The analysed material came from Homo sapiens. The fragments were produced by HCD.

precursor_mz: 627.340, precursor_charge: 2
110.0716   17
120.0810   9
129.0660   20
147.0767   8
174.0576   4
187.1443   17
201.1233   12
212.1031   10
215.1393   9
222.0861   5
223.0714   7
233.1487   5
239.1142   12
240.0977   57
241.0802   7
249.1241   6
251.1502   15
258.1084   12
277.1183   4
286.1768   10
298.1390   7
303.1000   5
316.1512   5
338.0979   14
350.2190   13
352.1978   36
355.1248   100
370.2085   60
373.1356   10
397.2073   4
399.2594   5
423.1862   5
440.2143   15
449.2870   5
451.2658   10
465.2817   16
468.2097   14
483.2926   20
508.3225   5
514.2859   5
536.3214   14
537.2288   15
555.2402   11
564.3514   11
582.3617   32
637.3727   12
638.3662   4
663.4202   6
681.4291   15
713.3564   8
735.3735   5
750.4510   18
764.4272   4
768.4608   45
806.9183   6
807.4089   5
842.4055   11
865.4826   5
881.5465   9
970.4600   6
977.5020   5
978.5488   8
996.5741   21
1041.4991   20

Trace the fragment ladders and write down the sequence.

The 2+ precursor ion, m/z 627.340, has neutral mass 1252.665 Da.

Start at 19.018 (water plus a proton) and follow the y series from the C-terminus:
y2 233.1487: +214.1309 = possibly L/I + T
y3 370.2085: +137.0598 = H
y4 483.2926: +113.0841 = L/I
y5 582.3617: +99.0691 = V
y6 681.4291: +99.0674 = V
y7 768.4608: +87.0317 = S
y8 881.5465: +113.0857 = L/I
y9 996.5741: +115.0276 = D
From the end of the y ladder to the whole peptide (MH+): 257.10 = possibly A + W, or C(+57.02) + P, or E + Q

b ions in order from the N-terminus, measured from a proton (1.007):
b2 258.1084: +257.1011 = possibly A + W, or C(+57.02) + P, or E + Q
b3 373.1356: +115.0272 = D

Reading, N- to C-terminus: {257.1011}DLSVVLH{214.1309} (unresolved stretches are given as masses). L stands for leucine or isoleucine, which have the same mass.

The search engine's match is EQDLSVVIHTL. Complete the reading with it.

EQ accounts for the 257.1011 gap (calc. 257.101).
TL accounts for the 214.1309 gap (calc. 214.132).
Peptide mass: 1252.666 Da (calculated).

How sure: confident, 99%
Labelled peaks: b3-H2O (355.1248); y3 (370.2085); b2-H2O (240.0977); y7 (768.4608); y3-H2O (352.1978); y5 (582.3617); y9 (996.5741); y4 (483.2926); y7-H2O (750.4510); immonium H (110.0716); y4-H2O (465.2817); internal IH (251.1502); y6 (681.4291); b4-H2O (468.2097); internal VIH (350.2190); internal LS (201.1233); b2 (258.1084); internal HT (239.1142); y5-H2O (564.3514); b5-H2O (555.2402); b3 (373.1356); y8 (881.5465); y2-H2O (215.1393); b2-NH3 (241.0802); internal DLS-H2O (298.1390); y6-H2O (663.4202); internal VVIH (449.2870); internal DLS (316.1512); internal LSVV (399.2594); y2 (233.1487)
Further peaks fit a co-eluting peptide: TLAQEFDIYR (2+, m/z 628.32): b3 (286.1768); y3 (451.2658); y6 (842.4055); y7 (970.4600); y8 (1041.4991)